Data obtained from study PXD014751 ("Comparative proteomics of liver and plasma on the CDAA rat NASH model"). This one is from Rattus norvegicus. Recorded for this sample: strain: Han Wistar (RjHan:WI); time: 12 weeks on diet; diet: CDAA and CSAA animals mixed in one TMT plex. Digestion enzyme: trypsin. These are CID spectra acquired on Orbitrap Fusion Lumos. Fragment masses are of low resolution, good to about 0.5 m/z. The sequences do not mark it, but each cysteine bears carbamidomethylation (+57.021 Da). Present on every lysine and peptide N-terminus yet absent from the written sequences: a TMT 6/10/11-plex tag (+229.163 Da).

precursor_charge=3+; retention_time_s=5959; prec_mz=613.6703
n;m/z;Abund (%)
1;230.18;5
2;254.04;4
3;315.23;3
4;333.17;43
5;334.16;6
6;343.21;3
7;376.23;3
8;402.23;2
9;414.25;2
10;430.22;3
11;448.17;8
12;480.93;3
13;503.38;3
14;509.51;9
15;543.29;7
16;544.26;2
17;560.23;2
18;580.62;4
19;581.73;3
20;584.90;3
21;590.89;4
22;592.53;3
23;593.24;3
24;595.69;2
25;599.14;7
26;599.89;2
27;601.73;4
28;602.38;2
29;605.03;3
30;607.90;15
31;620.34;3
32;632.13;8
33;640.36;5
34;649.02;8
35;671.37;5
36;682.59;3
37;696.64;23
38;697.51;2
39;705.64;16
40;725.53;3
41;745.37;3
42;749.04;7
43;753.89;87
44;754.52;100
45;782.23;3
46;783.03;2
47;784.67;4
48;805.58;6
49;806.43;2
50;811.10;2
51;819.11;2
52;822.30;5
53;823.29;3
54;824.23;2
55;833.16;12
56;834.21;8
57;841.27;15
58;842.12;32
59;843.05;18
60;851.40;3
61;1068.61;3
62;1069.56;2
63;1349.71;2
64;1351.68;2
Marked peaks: 333.17 (y(3) +GTR); 448.17 (y(4) +N[Deamidated]); 503.38 (y(7)++ +AKE); 584.90 (y(8)++ +Y); 649.02 (y(9)++ +Q); 749.04 (y(11)++ +AE); 343.21 (b(1) +L); 414.25 (b(2) +A); 543.29 (b(3) +E); 671.37 (b(4) +Q); 696.64 (b(8)++); 753.89 (b(9)++ +N[Deamidated]); 833.16 (b(11)++ +GT); 430.22 (y(4)-H2O); 560.23 (y(5)-NH3); 607.90 (prec-H2O+++); 544.26 (b(3) isotope)
Peptide: LAEQYAKEN[Deamidated]GTR
How sure: 0.99
Molecular formula: C74[13C]8H133N19[15N]2O26 | Calculated monoisotopic mass: 1837.9940 Da | Bonds covered: 8 of 11 | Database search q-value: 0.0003 | Residues whose order the peaks leave open: A6-E8, G10-T11